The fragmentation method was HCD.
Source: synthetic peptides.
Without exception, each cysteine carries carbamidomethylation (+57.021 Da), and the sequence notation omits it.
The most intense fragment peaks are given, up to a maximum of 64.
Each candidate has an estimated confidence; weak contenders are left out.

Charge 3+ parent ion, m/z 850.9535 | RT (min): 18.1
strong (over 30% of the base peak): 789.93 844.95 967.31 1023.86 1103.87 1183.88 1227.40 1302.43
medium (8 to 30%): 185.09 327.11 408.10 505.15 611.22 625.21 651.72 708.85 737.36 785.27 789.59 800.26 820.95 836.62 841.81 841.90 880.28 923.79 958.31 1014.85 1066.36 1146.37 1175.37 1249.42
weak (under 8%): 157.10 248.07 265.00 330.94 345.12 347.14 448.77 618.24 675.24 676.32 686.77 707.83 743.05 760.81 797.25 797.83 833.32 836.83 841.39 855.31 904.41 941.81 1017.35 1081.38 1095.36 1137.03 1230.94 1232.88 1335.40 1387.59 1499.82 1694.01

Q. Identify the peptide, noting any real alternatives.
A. PSCCISSCCHPSCCESSCCR
Match confidence: 0.99
Other contenders: -

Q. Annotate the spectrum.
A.
157.10 → a2
185.09 → b2
248.07 → internal SC
327.11 → b3-H2O
345.12 → b3
408.10 → internal SCC
505.15 → b4
618.24 → b5
625.21 → b10²⁺
651.72 → y10²⁺
789.59 → y18³⁺
789.93 → y18³⁺+i
800.26 → y12²⁺
844.95 → p-H2O³⁺
880.28 → y13²⁺
923.79 → y14²⁺
941.81 → b15²⁺
967.31 → y15²⁺
1014.85 → y16-H2O²⁺
1023.86 → y16²⁺
1095.36 → y17-NH3²⁺
1103.87 → y17²⁺
1175.37 → y18-NH3²⁺
1183.88 → y18²⁺
1227.40 → y19²⁺
1249.42 → b10
1302.43 → y10